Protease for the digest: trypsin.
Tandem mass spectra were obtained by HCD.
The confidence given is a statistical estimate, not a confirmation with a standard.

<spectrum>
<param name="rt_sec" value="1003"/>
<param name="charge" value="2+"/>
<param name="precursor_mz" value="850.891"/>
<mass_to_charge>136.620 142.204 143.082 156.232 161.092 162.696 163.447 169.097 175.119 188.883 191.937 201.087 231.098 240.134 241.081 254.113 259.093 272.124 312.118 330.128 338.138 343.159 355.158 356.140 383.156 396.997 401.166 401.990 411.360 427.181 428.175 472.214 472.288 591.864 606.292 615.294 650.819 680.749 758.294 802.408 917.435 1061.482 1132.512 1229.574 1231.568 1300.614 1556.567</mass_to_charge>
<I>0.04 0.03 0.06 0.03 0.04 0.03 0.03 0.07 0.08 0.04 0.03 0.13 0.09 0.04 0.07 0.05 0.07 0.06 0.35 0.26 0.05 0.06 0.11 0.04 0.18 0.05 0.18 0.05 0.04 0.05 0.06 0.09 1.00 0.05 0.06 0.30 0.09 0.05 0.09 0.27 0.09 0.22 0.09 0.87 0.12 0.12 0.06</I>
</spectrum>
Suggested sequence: EEAAAPAGSN[+0.9840]GSADPTVR, 0.99
PTMs: deamidation on N10; Matched intensity: 81%; Backbone bonds with an ion: 10 of 17; Observed mass: 1699.767 Da; Residues the ladder does not order: G8-S9, G11-D14, P15-V17
Marked peaks: 472.288 -> y4, 1229.574 -> y13, 312.118 -> b3-H2O, 615.294 -> y13^2, 802.408 -> y8, 330.128 -> b3, 1061.482 -> y11, 401.166 -> b4, 383.156 -> b4-H2O, 201.087 -> internal-EA, 1300.614 -> y14, 650.819 -> y14^2, 917.435 -> y9, 1132.512 -> y12, 231.098 -> a2, 175.119 -> y1, 169.097 -> internal-AP, 259.093 -> b2, 241.081 -> b2-H2O, 428.175 -> internal-PAGSN[+0.9840], 343.159 -> internal-EAAA, 606.292 -> y13-H2O^2, 272.124 -> internal-EAA, 143.082 -> internal-AA, 254.113 -> internal-EAA-H2O, 240.134 -> internal-AAP